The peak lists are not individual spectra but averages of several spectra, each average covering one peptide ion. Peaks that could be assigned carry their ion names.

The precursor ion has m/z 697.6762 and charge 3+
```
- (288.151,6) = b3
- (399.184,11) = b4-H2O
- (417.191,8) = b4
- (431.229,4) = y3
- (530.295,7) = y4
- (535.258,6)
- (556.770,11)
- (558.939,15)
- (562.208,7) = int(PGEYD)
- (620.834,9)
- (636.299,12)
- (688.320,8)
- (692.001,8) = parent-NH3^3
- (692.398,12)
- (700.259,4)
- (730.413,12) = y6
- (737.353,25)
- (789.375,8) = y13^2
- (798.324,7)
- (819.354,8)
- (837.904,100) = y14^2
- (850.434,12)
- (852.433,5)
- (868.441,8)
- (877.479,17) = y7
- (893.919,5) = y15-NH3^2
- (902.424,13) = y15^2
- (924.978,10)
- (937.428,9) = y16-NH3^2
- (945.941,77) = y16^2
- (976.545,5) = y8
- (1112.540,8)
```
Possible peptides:
* SISEPGEYDHVFSLVQQR (near certain)
Chemical formula: C92H139N25O31; Bond coverage: 9 of 17

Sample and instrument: The sample comes from Zea mays. Fragmentation | CID.